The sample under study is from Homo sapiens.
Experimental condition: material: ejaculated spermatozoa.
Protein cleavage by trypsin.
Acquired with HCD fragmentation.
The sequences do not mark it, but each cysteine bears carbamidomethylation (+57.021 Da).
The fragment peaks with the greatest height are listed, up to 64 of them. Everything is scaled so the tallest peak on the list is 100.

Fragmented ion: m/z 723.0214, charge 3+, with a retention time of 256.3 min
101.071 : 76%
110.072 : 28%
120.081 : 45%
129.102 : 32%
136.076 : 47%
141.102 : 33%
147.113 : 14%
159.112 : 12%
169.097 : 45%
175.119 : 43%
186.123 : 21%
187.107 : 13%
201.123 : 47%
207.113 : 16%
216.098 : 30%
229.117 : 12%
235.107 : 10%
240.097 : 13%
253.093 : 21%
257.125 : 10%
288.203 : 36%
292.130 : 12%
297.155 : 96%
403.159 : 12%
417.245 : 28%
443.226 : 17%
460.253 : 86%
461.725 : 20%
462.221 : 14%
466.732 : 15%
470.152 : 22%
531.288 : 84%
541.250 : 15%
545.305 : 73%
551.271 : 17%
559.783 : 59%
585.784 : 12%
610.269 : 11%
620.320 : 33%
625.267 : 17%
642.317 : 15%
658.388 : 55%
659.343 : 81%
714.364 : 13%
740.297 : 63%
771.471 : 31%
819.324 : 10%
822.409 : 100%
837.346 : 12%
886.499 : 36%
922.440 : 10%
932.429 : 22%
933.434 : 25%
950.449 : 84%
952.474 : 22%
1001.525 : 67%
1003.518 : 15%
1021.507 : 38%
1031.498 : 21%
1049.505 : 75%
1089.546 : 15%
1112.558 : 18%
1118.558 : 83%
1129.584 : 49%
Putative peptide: ETAWHDPIVPAQYQAPSTR [very high, 99%]
Mods: none
Molecular formula: C97H143N27O30
Cleavages seen: 10 of 18
Order taken from the database: E1-H5, I8-V9, A11-Q12, P16-T18
Marked peaks:
  101.071 Q immonium
  110.072 H immonium
  136.076 Y immonium
  141.102 int. PA-CO
  169.097 int. PA
  175.119 y1
  253.093 int. HD
  292.130 int. QY
  297.155 int. PAQ
  443.226 y4-NH3
  460.253 y4
  466.732 y8-H2O++
  531.288 y5
  551.271 y10-NH3++
  559.783 y10++
  625.267 b5
  642.317 y6-NH3
  659.343 y6
  740.297 b6
  822.409 y7
  837.346 b7
  932.429 b8-H2O
  933.434 y8-NH3
  1021.507 y9
  1031.498 b9-H2O
  1049.505 b9
  1118.558 y10
Likely also present: VSQQDDLIQELR, charge 2, m/z 722.38; its peaks: b2 187.107, y2 288.203, y3 417.245, y4 545.305, y5 658.388, y6 771.471, y7 886.499, y8 1001.525, y9 1129.584